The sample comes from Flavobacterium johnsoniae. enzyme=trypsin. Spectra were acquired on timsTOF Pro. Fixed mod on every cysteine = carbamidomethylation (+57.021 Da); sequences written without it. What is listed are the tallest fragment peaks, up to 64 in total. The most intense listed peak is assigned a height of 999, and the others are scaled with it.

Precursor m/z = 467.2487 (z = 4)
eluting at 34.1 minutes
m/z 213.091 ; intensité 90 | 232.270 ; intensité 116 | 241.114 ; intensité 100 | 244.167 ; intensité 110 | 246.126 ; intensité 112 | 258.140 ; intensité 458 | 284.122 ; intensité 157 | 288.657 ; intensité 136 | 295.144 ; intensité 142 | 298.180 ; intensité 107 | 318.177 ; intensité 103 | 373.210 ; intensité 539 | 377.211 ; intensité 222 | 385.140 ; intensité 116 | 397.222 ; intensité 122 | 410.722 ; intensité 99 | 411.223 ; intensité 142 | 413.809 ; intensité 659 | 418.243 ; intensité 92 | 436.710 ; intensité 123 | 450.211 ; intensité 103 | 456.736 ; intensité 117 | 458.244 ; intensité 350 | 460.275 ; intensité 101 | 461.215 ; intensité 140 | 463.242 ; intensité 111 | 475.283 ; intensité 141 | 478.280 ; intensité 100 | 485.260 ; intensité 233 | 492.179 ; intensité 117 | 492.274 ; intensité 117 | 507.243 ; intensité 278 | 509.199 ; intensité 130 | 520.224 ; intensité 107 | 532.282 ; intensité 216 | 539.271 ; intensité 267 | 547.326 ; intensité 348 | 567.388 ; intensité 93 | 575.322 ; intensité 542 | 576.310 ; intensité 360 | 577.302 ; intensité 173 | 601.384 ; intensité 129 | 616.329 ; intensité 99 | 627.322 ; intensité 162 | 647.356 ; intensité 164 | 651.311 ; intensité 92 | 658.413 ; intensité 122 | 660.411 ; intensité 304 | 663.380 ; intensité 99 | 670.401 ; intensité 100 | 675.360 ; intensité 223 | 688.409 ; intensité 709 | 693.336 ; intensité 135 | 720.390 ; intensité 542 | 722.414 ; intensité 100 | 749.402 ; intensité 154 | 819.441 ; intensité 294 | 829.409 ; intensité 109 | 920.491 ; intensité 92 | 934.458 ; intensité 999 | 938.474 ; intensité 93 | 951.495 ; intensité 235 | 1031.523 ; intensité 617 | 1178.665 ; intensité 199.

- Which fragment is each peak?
  - 934.46: y9
- 688.41: b6
- 1031.52: y10
- 575.32: b5
- 258.14: b2
- 576.31: y5
- 458.24: y4-NH3
- 547.33: a5
- 660.41: a6
- 819.44: y8
- 377.21: a3
- 647.36: y6
- 288.66: y5 2+
- 241.11: b2-NH3
- 670.40: b6-H2O
- 418.24: y3

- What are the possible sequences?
  KEFVALFPDATATGDKR (high, 99%)

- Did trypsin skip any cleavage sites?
  Yes; the enzyme missed 2, after K1 and K16.

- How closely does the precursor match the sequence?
  Theoretical m/z = 467.2494, thus error = -1.4 ppm.